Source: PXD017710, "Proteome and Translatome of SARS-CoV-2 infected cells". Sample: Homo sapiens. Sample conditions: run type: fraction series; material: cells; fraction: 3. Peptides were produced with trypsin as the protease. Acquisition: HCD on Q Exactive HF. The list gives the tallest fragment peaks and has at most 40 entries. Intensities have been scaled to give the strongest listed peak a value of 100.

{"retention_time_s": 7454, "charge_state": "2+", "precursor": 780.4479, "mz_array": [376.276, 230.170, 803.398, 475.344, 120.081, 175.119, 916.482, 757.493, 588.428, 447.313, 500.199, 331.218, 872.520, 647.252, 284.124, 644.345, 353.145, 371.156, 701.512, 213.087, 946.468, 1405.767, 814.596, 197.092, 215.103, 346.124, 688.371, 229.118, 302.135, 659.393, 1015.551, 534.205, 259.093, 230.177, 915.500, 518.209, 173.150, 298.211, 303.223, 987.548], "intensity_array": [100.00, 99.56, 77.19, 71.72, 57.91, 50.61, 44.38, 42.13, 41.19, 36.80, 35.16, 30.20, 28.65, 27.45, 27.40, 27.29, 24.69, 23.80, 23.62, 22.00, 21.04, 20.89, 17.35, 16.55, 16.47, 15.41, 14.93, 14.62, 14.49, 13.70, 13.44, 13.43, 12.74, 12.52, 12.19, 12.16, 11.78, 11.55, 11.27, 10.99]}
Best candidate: [+229.1629]-TIEDDLVSALVR
P(correct): 0.99
Mods: a TMT 6/10/11-plex tag on the N-terminus
Formula: C65[13C]4H119N16[15N]O23
Calculated monoisotopic mass: 1558.8769 Da
Precursor error: +2.8 ppm
Share of listed intensity explained: 36%
Precursor neutral mass: 1558.881 Da
Peak identities:
175.119: y(1)
757.493: y(7)
872.520: y(8)
987.548: y(9)
331.218: b(1)
688.371: b(4)
803.398: b(5)
916.482: b(6)
1015.551: b(7)
303.223: a(1)
230.170: whole tag